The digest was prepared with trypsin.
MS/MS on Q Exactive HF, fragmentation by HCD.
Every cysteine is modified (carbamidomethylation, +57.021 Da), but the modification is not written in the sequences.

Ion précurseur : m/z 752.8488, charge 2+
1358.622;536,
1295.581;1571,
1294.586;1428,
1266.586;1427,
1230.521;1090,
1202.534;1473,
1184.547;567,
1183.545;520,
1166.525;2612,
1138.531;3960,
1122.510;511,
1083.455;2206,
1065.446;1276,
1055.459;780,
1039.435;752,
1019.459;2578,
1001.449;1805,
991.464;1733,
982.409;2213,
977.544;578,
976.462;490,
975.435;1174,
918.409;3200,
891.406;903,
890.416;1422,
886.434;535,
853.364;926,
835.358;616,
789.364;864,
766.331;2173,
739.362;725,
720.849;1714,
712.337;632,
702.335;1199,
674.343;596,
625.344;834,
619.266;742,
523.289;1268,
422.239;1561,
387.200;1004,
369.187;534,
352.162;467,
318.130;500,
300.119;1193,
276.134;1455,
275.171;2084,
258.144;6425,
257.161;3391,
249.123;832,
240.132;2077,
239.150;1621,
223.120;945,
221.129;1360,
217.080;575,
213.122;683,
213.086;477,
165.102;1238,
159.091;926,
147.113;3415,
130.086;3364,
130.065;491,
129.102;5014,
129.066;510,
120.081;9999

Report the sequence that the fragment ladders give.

The precursor ion (m/z 752.8488, charge 2+) has a neutral mass of 1503.683 Da.

We read the y series from the C-terminus, starting from water plus a proton (19.018):
y1 147.113: +128.095 = K
y2 275.171: +128.058 = Q
y3 422.239: +147.068 = F
y4 523.289: +101.050 = T
y6 739.362: +216.073 = a gap consistent with D + T, or E + S
y7 886.434: +147.072 = F
From the last y ion to the intact peptide (MH+): 618.26 = an unresolved gap

b series, N-terminal residue first, counted from a proton (1.007):
b 619.266: +618.259 = an unresolved gap
b 766.331: +147.065 = F
b 853.364: +87.033 = S
b 982.409: +129.045 = E
b 1083.455: +101.046 = T
b 1230.521: +147.066 = F
How far from the last b ion to MH+ minus water? 256.16 = a gap consistent with K + Q

From these steps alone: (618.259 Da)FSETFQK.

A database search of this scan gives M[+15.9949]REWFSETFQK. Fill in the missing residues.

M[+15.9949]REW accounts for the 618.259 gap (calc. 618.258).
Calculated mass 1503.682 Da; observed 1503.683 Da.

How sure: near certain
Peak identities: 120.081 imm F; 129.102 y1-H2O; 130.086 y1-NH3; 147.113 y1; 159.091 imm W; 217.080 int SE; 221.129 int TF-CO; 249.123 int TF; 257.161 y2-H2O; 258.144 y2-NH3; 275.171 y2; 276.134 int FQ; 300.119 int SET-H2O; 318.130 int SET; 369.187 b3-CH4SO; 422.239 y3; 523.289 y4; 619.266 b4; 702.335 b5-CH4SO; 720.849 p-CH4SO²⁺; 739.362 y6; 766.331 b5; 789.364 b6-CH4SO; 835.358 b6-H2O; 853.364 b6; 886.434 y7; 918.409 b7-CH4SO; 982.409 b7; 1019.459 b8-CH4SO; 1055.459 a8; 1065.446 b8-H2O; 1083.455 b8; 1166.525 b9-CH4SO; 1183.545 y9-H2O; 1184.547 y9-H2O+i; 1202.534 a9; 1230.521 b9; 1294.586 b10-CH4SO; 1295.581 b10-CH4SO+i